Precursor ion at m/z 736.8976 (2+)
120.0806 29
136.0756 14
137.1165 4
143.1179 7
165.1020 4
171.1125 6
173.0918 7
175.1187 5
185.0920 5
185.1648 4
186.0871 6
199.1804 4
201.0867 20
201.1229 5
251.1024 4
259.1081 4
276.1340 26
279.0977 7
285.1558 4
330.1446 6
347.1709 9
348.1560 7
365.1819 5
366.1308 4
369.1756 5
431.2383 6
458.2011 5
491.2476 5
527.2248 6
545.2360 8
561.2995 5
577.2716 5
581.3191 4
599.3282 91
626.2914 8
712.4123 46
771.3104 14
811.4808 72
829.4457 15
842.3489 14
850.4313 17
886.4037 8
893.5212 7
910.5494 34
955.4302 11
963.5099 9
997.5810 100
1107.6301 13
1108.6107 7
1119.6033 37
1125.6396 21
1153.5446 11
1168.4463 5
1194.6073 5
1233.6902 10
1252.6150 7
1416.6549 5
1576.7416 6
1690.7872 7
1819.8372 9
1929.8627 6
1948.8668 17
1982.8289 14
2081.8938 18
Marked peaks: 120.08: F immonium; 137.12: y1-H2O; 173.09: a2; 201.09: b2; 276.13: internal-FQ; 330.14: b3-H2O; 347.17: internal-AFQ; 348.16: b3; 431.24: y3; 458.20: b4-H2O; 545.24: b5-H2O; 581.32: y5-H2O; 599.33: y5; 712.41: y6; 811.48: y7; 893.52: y8-NH3; 910.55: y8; 997.58: y9; 1107.63: y10-H2O; 1108.61: y10-NH3; 1125.64: y10
Putative peptide: EAFQSVVLPAFEK(+8)
ID confidence: 99%
Next best: nothing close
Chemical formula: C63[13C]6H105N13[15N]2O20 | Precursor mass error: +0.3 ppm | Explained intensity: 59% | Bond coverage: 8 of 12 | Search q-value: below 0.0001 | Observed mass: 1471.781 Da

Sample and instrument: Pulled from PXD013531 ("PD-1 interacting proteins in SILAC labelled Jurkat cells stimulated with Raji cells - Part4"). Biological source: Homo sapiens. Sample conditions: strain: Jurkat T cells with heavy-labelled Raji B cells; material: PD-1-OST affinity-purified complexes from cell lysate; extract: Strep-Tactin affinity purification. Protein cleavage by trypsin. Measurements were performed with Orbitrap Fusion Lumos as the instrument. Multiply charged fragments may be listed at their singly charged m/z, since the data were charge-deconvoluted.